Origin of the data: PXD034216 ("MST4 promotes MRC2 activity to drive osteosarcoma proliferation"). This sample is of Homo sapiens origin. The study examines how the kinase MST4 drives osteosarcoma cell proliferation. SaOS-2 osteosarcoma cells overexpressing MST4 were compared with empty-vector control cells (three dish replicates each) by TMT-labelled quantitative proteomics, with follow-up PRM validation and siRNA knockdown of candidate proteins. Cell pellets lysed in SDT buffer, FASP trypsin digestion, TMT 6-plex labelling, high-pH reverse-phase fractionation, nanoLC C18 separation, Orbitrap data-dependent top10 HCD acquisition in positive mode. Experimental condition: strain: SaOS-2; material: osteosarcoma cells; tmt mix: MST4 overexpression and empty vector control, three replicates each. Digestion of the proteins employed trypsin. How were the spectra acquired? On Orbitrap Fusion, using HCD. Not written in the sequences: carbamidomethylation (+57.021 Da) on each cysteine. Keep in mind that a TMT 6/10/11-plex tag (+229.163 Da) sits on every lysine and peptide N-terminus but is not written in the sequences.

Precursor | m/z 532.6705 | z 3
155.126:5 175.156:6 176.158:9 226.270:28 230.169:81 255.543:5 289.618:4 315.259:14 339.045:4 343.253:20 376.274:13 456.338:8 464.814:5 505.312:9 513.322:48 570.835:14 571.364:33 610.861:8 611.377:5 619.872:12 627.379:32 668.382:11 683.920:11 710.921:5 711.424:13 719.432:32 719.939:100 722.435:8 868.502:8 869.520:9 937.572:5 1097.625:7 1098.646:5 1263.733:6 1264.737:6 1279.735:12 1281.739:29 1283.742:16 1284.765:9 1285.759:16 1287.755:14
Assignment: IIDKYEK - high
Mods: only the fixed ones
Molecular formula: C66[13C]12H129N12[15N]3O19
Precursor error: -0.4 ppm
Matched intensity: 44%
Backbone bonds with an ion: 6 of 6
Protein's organism: Homo sapiens
Peak identities:
| m/z | ion |
|---|---|
| 376.274 | y1 |
| 505.312 | y2 |
| 668.382 | y3 |
| 513.322 | y4 2+ |
| 570.835 | y5 2+ |
| 627.379 | y6 2+ |
| 343.253 | b1 |
| 456.338 | b2 |
| 571.364 | b3 |
| 464.814 | b4 2+ |
| 610.861 | b6 2+ |
| 315.259 | a1 |
| 230.169 | whole tag |